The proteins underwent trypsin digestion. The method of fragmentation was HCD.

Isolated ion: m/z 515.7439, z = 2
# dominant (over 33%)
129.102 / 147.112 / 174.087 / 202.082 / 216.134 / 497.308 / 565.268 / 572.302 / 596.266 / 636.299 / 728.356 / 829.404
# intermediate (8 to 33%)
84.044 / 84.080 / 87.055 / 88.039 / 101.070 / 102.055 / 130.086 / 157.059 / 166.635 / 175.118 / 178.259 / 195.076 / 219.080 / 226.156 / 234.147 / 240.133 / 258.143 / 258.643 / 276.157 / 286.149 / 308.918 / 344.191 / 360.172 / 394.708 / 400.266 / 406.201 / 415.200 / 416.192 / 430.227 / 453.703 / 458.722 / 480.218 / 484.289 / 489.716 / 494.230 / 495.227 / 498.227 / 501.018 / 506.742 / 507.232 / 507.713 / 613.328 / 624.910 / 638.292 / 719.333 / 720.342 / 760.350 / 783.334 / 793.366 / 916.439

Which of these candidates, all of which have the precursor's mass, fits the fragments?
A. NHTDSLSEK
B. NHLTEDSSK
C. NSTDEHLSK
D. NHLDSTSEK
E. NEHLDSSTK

Chosen: C (NSTDEHLSK).

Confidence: confident
Interpreted peaks: E-H2O immonium at 84.044 | K-NH3 immonium at 84.080 | a(1) at 87.055 | D immonium at 88.039 | E immonium at 102.055 | y(1)-H2O at 129.102 | y(1)-NH3 at 130.086 | y(1) at 147.112 | a(2) at 174.087 | b(2) at 202.082 | y(2)-H2O at 216.134 | y(2) at 234.147 | y(7)-H2O++ at 406.201 | y(7)++ at 415.200 | y(8)++ at 458.722 | y(4) at 484.289 | p-H2O++ at 506.742 | p-NH3++ at 507.232 | y(5) at 613.328 | y(6) at 728.356 | y(7) at 829.404 | y(8) at 916.439